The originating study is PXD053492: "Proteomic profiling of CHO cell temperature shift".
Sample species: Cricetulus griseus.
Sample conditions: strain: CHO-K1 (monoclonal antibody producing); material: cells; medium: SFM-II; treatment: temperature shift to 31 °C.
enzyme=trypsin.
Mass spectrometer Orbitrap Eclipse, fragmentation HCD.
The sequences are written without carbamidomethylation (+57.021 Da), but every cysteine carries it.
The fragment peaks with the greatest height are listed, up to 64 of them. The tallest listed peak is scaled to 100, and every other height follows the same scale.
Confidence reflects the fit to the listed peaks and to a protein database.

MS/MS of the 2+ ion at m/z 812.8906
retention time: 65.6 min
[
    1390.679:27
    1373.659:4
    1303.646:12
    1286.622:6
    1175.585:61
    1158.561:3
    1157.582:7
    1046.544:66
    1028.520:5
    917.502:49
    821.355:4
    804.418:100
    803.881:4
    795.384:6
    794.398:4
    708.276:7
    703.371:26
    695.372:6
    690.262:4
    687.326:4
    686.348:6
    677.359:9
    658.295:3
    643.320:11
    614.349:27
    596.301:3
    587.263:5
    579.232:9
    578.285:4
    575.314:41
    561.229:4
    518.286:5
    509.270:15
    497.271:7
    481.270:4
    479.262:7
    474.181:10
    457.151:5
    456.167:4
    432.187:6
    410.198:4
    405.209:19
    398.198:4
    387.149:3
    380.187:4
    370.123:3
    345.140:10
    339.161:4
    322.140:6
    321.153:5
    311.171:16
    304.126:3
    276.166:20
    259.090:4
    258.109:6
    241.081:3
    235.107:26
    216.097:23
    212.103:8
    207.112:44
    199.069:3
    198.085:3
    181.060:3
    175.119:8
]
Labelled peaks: 175.119 y1+ +R | 276.166 y2+ +T | 405.209 y3+ +E | 518.286 y4+ +L | 575.314 y5+ +G | 703.371 y6+ +Q | 804.418 y7+ +T | 917.502 y8+ +I | 1046.544 y9+ +E | 1175.585 y10+ +E | 1303.646 y11+ +Q | 1390.679 y12+ +S | 235.107 b2+ +AY | 322.140 b3+ +S | 579.232 b5+ +QE | 708.276 b6+ +E | 821.355 b7+ +I | 686.348 y6-NH3+ | 1028.520 y9-H2O+ | 1157.582 y10-H2O+ | 1158.561 y10-NH3+ | 1286.622 y11-NH3+ | 643.320 y11-H2O++ | 1373.659 y12-NH3+ | 687.326 y12-NH3++ | 304.126 b3-H2O+ | 432.187 b4-H2O+ | 561.229 b5-H2O+ | 690.262 b6-H2O+ | 207.112 a2+ | 803.881 prec-H2O++ | 198.085 int SQ-H2O | 216.097 int SQ | 241.081 int EE-H2O | 258.109 int QE | 259.090 int EE | 345.140 int SQE | 387.149 int QEE | 474.181 int SQEE
Possible identities:
#1 AYSQEEITQGLETR - 99%
PTMs: none; Calculated monoisotopic mass: 1623.7740 Da; Matched intensity: 80%; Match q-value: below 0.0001; Organism: Cricetulus griseus; Measured neutral mass: 1623.767 Da